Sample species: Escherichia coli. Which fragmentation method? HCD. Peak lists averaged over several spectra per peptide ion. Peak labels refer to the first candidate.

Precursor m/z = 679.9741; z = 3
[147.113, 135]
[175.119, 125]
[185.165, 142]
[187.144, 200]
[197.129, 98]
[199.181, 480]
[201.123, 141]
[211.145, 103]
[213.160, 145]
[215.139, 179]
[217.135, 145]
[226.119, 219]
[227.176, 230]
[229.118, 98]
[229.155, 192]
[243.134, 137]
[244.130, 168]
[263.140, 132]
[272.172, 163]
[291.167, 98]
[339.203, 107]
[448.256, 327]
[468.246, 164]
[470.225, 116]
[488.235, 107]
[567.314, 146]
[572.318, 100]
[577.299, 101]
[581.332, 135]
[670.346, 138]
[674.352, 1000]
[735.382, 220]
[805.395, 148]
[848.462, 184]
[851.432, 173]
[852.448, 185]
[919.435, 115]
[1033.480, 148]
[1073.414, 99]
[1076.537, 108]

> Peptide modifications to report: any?
Yes, the peptide carries glutathionylation on C5.

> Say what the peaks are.
147.11 -> y1; 448.26 -> y4; 577.30 -> y5; 674.35 -> y6; 805.40 -> y7; 919.44 -> y8; 1033.48 -> y9; 227.18 -> b2; 199.18 -> a2

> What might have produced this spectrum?
ILEQC(gsh)LNNMPEGPFK
Confidence: 99%

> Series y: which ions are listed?
y1, y4, y5, y6, y7, y8 and y9.